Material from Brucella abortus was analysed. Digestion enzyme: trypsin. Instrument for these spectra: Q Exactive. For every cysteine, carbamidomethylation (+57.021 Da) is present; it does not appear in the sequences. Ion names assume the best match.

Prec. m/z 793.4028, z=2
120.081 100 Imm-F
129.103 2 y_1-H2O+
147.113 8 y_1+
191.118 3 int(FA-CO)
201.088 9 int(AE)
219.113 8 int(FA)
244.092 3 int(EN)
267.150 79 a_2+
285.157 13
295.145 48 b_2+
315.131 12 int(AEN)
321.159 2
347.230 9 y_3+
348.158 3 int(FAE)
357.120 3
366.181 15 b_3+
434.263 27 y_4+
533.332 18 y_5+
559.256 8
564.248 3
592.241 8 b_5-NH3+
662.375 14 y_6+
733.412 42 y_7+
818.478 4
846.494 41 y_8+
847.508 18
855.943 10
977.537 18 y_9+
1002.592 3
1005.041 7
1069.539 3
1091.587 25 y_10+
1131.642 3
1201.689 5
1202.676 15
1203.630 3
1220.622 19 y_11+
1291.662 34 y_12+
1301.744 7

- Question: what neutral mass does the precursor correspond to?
  1584.791 Da, calculated as (m/z − 1.00728) × 2.

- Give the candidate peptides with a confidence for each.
  FFAENMLAEVSSLK, probability 0.99

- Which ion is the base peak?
  The identity of the m/z 120.081 peak is Imm-F: the immonium ion of phenylalanine.

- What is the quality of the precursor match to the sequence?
  Theory gives m/z 793.4002; the error is then +3.3 ppm.

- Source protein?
  3-methylmercaptopropionyl-CoA dehydrogenase (BruAb1_0435, Q57EV3), residues 560 to 573.